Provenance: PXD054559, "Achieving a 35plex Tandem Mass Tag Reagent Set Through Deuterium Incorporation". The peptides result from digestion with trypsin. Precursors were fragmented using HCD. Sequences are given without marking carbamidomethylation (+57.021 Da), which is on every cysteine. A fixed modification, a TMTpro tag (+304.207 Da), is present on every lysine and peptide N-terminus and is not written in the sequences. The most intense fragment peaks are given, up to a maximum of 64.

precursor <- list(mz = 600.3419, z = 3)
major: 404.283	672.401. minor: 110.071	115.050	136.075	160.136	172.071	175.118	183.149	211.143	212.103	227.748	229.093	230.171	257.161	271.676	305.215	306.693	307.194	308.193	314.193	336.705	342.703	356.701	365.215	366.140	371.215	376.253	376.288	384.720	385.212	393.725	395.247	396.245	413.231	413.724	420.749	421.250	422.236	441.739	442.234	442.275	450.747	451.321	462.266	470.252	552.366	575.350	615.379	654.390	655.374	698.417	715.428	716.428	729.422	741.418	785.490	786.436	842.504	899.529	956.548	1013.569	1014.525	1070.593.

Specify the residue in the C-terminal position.
Residue: arginine (R).

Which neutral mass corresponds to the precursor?
(m/z − 1.00728) × 3 = 1798.004 Da.

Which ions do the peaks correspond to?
{"672.40": "b4", "404.28": "b1", "336.71": "y6^2", "462.27": "y4", "175.12": "y1", "183.15": "internal LP-CO", "376.29": "a1", "956.55": "y10", "305.22": "whole tag", "1014.53": "b10", "575.35": "y5", "842.50": "y8", "615.38": "b3", "899.53": "y9", "1013.57": "y11", "257.16": "y2-NH3", "655.37": "b4-NH3", "212.10": "internal PN", "654.39": "b4-H2O", "785.49": "y7", "211.14": "internal LP", "229.09": "internal NGG", "172.07": "internal NG", "729.42": "b5", "115.05": "internal GG", "786.44": "b6", "1070.59": "y12"}

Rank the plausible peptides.
VPNGGGGGGGLPISTVR [confident]

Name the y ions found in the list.
y1, y4, y5, y6, y7, y8, y9, y10, y11 and y12.

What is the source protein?
Cyclin-dependent kinase 4 (CDK4, P11802), residues 39 to 55.

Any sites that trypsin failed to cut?
No missed sites.